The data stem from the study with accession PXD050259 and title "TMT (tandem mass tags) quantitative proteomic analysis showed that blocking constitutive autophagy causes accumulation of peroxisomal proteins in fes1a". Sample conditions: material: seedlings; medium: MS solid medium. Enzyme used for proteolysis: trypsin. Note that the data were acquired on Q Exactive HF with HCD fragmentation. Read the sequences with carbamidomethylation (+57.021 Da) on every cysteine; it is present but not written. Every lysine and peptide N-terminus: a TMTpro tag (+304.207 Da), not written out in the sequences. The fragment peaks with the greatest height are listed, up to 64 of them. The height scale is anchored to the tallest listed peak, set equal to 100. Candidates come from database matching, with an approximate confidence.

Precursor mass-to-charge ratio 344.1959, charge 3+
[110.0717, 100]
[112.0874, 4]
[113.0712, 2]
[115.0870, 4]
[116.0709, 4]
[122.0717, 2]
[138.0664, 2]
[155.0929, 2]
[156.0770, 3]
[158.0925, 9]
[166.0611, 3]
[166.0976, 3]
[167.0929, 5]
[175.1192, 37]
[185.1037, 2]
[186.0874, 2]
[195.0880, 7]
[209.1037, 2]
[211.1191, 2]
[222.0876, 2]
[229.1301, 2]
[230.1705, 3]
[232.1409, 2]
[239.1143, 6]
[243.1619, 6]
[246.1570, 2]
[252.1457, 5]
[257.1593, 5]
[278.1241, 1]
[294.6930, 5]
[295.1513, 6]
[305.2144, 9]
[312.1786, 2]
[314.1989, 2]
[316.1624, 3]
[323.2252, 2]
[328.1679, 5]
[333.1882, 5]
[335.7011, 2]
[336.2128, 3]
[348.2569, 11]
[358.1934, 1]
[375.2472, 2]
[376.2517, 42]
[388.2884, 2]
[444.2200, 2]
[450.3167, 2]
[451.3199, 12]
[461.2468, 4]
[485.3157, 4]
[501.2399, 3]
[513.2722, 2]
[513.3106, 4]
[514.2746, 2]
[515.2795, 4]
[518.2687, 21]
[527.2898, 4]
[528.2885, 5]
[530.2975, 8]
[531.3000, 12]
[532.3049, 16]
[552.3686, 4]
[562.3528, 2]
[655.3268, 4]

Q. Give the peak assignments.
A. imm. H 110.07, imm. R-NH3 112.09, y1-NH3 158.09, int(HG-CO) 167.09, y1 175.12, int(GQ) 186.09, int(HG) 195.09, y2-NH3 229.13, y2 246.16, b2^2+ 257.16, intact tag 305.21, y3-NH3 316.16, y6^2+ 328.17, y3 333.19, a1 348.26, b1 376.25, y4-NH3 444.22, y4 461.25, a2 485.32, y5-NH3 501.24, b2 513.31, y5 518.27, y6 655.33

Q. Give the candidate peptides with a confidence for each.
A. AHGQSAR, secure

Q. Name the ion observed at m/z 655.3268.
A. The ion y6 accounts for m/z 655.3268: the last 6 residues (HGQSAR), charge 1+.